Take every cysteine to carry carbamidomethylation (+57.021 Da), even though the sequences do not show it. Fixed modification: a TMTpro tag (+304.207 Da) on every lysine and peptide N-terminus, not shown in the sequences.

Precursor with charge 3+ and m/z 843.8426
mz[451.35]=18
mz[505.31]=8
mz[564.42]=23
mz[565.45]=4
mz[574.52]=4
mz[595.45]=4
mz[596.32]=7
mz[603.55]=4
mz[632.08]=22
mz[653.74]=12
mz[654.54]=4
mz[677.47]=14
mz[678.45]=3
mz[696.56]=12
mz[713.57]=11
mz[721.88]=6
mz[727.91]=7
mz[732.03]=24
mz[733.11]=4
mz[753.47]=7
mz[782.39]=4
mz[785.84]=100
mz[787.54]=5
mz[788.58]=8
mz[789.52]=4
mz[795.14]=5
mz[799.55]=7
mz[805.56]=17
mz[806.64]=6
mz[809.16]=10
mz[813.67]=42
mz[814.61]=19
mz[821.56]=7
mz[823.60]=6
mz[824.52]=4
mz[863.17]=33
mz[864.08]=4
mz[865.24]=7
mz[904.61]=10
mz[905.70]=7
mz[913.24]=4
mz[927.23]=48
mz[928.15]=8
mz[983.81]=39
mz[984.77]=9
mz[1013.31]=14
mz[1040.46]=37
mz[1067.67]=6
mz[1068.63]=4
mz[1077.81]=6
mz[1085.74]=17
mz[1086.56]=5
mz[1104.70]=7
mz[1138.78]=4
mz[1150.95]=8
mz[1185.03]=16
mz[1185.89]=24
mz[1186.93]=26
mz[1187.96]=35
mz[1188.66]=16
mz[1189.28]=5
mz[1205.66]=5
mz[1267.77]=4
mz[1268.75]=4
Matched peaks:
451.35  y1
564.42  y2
677.47  y3
805.56  y4
904.61  y5
1067.67  y6
1138.78  y7
1267.77  y8
1013.31  y12²⁺
1077.81  y13²⁺
505.31  b2
632.08  b6²⁺
696.56  b7²⁺
732.03  b8²⁺
813.67  b9²⁺
863.17  b10²⁺
927.23  b11²⁺
983.81  b12²⁺
1040.46  b13²⁺
787.54  y4-H2O
788.58  y4-NH3
565.45  y2 13C
678.45  y3 13C
789.52  y4-NH3 13C
806.64  y4 13C
905.70  y5 13C
1268.75  y8 13C
Hits:
- AEPLKDEAYVQILK 99%
Precursor error: +1.0 ppm
Share of listed intensity explained: 49%
Backbone bonds with an ion: 10 of 13
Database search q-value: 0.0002
Protein: Unconventional myosin-VIIa (MYO7A, Q13402)
Precursor neutral mass: 2528.506 Da
Residues the ladder does not order: P3-D6

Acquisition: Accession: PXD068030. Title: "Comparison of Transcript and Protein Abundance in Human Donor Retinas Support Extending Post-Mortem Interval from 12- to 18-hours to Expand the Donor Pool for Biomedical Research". The biological material was derived from Homo sapiens. Recorded for this sample: material: retina (macular punch inferior to fovea); mixed in multiplex: post-mortem interval 12 h and 18 h, 7 donors; fraction: high pH fraction 29% acetonitrile. Digest: trypsin. For these measurements the instrument was Orbitrap Eclipse and fragmentation was done by CID. Low-resolution MS/MS; allow 0.5 m/z on fragment masses.